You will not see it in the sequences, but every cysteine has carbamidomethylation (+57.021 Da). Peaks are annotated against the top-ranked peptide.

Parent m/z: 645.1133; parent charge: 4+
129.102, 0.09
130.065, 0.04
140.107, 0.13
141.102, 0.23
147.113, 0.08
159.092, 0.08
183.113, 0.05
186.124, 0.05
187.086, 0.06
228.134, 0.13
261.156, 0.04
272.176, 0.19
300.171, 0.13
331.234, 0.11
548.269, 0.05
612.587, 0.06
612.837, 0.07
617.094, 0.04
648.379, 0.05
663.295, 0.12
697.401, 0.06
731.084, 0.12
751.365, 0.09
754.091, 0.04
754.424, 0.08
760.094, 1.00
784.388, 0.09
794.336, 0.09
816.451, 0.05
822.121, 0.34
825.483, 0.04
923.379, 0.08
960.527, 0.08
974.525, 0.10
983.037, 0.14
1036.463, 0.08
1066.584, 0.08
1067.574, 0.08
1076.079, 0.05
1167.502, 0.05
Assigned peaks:
129.102 → y1-H2O+
147.113 → y1+
159.092 → Imm-W
272.176 → a2+
300.171 → b2+
331.234 → y2+
648.379 → y16+++
697.401 → y17+++
731.084 → y18+++
760.094 → y19+++
822.121 → y20+++
825.483 → y14++
1067.574 → b18++
Sequences that fit: {"LWSTFHRPELVRPALENSLK[+56.0262]K": "toss-up"}

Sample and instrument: The study covers Escherichia coli and Homo sapiens. Sample details: strain: A549; material: cells; treatment: no fixation; dose: 1 mM labeling reagent; time: 30 min labeling; medium: Ham's F-12K with 10% FBS. For digestion, trypsin was used. The mass spectrometer used was Orbitrap Eclipse, with HCD as the fragmentation method.